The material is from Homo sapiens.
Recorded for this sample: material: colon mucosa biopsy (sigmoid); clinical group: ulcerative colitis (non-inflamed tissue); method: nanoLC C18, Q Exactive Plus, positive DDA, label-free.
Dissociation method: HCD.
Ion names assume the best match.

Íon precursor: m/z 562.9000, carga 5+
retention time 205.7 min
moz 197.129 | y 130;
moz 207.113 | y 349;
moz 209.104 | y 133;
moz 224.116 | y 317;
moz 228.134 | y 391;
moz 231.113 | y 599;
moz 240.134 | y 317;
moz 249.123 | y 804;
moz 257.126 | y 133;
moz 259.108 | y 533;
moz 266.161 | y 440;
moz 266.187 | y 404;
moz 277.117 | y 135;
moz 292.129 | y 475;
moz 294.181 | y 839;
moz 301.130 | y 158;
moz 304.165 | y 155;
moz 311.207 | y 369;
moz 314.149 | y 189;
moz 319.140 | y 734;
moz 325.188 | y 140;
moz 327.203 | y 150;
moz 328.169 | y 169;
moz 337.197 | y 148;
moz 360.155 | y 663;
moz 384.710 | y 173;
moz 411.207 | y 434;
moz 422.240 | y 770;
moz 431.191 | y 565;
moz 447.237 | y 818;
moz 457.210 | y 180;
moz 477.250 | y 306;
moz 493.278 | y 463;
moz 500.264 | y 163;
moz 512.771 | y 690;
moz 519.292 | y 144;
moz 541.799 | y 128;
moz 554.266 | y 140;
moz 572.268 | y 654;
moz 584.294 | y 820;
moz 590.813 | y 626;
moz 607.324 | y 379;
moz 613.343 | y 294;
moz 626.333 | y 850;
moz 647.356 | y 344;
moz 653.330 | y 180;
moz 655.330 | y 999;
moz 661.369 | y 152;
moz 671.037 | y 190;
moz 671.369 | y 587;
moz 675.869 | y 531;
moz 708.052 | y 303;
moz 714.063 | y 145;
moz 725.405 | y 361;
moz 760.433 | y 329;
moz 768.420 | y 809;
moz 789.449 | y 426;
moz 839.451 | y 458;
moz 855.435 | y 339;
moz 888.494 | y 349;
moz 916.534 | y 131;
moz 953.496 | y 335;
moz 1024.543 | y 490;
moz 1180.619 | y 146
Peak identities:
* 319.14 = y2 +YH
* 447.24 = y3 +K
* 584.29 = y4 +H
* 655.33 = y5 +A
* 328.17 = y5++
* 768.42 = y6 +L
* 384.71 = y6++
* 839.45 = y7 +A
* 953.50 = y8 +N
* 477.25 = y8++
* 1024.54 = y9 +A
* 512.77 = y9++
* 1180.62 = y11 +GV
* 590.81 = y11++
* 626.33 = y12++ +A
* 675.87 = y13++ +V
* 725.41 = y14++ +V
* 789.45 = y15++ +K
* 647.36 = y18+++ +AYQ
* 671.04 = y19+++ +A
* 277.12 = b2 +EF
* 572.27 = b5 +TPP
* 301.13 = y2-H2O
* 259.11 = b2-H2O
* 360.16 = b3-H2O
* 457.21 = b4-H2O
* 554.27 = b5-H2O
* 653.33 = b6-H2O
* 249.12 = a2
* 197.13 = int(PV)
* 209.10 = int(AH)
* 228.13 = int(VQ)
* 257.13 = int(ANA)
* 266.16 = int(HK)
* 292.13 = int(YQ)
* 294.18 = int(PPV)
* 325.19 = int(PVQ)
* 327.20 = int(VVAG)
* 337.20 = int(AHK)
* 422.24 = int(PPVQ)
* 493.28 = int(PPVQA)
* 500.26 = int(AHKY)
* 519.29 = int(YQKV)
* 671.37 = y19+++ iso1
Best hit: EFTPPVQAAYQKVVAGVANALAHKYH selected as M+1
Confidence: 35%
Alternative assignments: EFTPPVQ(deam)AAYQKVVAGVANALAHKYH - 30%; EFTPPVQAAYQ(deam)KVVAGVANALAHKYH - 25%
Species: Homo sapiens